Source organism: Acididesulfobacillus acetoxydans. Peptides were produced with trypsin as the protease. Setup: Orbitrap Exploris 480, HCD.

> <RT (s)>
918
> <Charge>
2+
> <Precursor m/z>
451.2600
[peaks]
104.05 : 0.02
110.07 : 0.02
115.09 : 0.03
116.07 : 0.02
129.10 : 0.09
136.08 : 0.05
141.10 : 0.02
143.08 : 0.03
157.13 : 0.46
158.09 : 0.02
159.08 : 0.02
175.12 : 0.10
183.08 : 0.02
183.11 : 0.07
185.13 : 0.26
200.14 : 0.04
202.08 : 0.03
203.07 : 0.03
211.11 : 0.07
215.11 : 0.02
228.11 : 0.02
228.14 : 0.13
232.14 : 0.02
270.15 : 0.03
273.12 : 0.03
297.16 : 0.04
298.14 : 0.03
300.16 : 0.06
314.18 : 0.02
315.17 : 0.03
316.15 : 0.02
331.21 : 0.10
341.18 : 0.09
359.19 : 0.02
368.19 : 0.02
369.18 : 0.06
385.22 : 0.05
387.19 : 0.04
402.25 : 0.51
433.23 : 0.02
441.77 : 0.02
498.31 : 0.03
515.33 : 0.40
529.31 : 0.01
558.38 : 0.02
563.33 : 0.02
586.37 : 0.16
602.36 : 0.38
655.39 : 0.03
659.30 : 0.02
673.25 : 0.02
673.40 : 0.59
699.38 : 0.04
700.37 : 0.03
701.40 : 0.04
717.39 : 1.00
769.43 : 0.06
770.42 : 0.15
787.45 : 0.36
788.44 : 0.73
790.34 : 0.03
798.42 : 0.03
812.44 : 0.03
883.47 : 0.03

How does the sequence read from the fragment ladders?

From precursor m/z 451.2600 and charge 2+, the neutral mass comes to 900.505 Da.

The y ions, taken from the C-terminus, build up from water plus a proton (19.018):
y1 175.12: +156.10 = R
y ion 331.21: +156.09 = a gap that fits R, or G + V (order open)
y ion 402.25: +71.04 = A
y ion 515.33: +113.08 = L/I
y ion 602.36: +87.03 = S
y ion 717.39: +115.03 = D
y ion 788.44: +71.05 = A
Mass difference, last y ion to MH+: 113.07 = L/I

Stepping through the b ions from the N-terminus, beginning from a proton (1.007):
b2 185.13: +184.12 = a gap that fits A + L/I (order open)
b3 300.16: +115.03 = D
b4 387.19: +87.03 = S

From these steps alone: LADSLA<gap 156.09>R. Each L may be isoleucine.

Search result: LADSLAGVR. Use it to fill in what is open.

GV weighs 156.090, for the gap of 156.09.
Calculated mass 900.503 Da; observed 900.505 Da.

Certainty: high, 98%
Peaks accounted for:
175.12,y1
331.21,y3
402.25,y4
515.33,y5
602.36,y6
717.39,y7
788.44,y8
185.13,b2
300.16,b3
387.19,b4
158.09,y1-NH3
314.18,y3-NH3
385.22,y4-NH3
498.31,y5-NH3
699.38,y7-H2O
770.42,y8-H2O
369.18,b4-H2O
157.13,a2
359.19,a4
203.07,int(DS)
298.14,int(DSL-H2O)
316.15,int(DSL)
Likely interfering peptide: INSALGLRG (2+, m/z 450.77): b2 228.14, y2 232.14, b3 315.17, y6 586.37, y7 673.40, y8 787.45